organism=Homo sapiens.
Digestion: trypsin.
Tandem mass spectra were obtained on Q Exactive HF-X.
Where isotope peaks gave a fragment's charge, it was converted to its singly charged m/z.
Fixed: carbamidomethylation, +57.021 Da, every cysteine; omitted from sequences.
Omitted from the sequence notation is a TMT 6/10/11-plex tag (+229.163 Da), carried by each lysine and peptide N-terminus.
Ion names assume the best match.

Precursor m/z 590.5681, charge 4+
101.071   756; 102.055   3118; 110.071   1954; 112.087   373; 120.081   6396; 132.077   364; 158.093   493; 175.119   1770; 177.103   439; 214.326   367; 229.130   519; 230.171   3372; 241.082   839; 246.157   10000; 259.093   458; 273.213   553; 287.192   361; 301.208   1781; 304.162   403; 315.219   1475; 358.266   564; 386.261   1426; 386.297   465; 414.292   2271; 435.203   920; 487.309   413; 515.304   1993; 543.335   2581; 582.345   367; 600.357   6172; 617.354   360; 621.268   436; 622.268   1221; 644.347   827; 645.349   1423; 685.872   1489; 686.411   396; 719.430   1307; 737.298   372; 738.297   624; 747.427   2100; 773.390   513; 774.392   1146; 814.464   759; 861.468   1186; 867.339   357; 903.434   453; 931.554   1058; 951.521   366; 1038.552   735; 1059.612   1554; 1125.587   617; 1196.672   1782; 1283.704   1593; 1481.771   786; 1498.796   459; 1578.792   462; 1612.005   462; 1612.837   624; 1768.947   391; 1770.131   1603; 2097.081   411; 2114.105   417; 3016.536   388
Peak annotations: 175.119 -> y1, 246.157 -> y2, 931.554 -> y6, 1059.612 -> y7, 1196.672 -> y8, 1283.704 -> y9, 685.872 -> y10++, 1498.796 -> y11, 1612.837 -> y12, 301.208 -> b1, 414.292 -> b2, 543.335 -> b3, 600.357 -> b4, 747.427 -> b5, 861.468 -> b6, 2114.105 -> b15, 158.093 -> y1-NH3, 229.130 -> y2-NH3, 1481.771 -> y11-NH3, 582.345 -> b4-H2O, 1768.947 -> b12-NH3, 2097.081 -> b15-NH3, 273.213 -> a1, 386.297 -> a2, 719.430 -> a5, 101.071 -> Imm-Q, 102.055 -> Imm-E, 110.071 -> Imm-H, 112.087 -> Imm-R-NH3, 120.081 -> Imm-F, 230.171 -> intact tag
Suggested sequence: AIEGFNQSSHQKNVDAR (0.99)
Calculated mass: 2358.2446 Da; Error: -0.6 ppm; Cleavages seen: 13 of 16; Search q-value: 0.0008; Organism: Homo sapiens; Neutral mass: 2358.243 Da